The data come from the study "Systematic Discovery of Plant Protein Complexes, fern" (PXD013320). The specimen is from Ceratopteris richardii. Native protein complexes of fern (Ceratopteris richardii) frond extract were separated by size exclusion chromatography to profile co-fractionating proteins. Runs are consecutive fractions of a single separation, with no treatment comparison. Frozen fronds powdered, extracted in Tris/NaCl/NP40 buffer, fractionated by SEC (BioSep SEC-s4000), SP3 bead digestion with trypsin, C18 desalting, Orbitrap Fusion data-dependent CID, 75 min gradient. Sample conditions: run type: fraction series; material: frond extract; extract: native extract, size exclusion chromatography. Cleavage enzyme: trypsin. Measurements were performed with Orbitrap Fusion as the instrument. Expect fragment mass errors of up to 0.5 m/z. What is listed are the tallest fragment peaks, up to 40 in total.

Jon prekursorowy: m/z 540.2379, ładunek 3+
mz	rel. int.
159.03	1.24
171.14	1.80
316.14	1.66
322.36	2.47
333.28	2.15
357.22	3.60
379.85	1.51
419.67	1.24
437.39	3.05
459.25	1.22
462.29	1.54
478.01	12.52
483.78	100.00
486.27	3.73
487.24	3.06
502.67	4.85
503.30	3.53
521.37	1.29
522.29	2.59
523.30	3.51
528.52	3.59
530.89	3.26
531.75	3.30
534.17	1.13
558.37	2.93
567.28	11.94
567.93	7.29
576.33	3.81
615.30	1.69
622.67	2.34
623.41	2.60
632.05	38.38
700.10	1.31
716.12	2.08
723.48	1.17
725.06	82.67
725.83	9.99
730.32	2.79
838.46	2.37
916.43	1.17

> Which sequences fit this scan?
GLWEEMDDTHMVR
P(correct): 0.99

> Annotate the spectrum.
483.78 = y11 3+, 725.06 = y11 2+, 632.05 = y10 2+, 478.01 = y11-NH3 3+ or y11-H2O 3+, 567.28 = y9 2+, 502.67 = y8 2+, 486.27 = b4, 357.22 = b3, 437.39 = y7 2+, 558.37 = y9-H2O 2+, 322.36 = y5 2+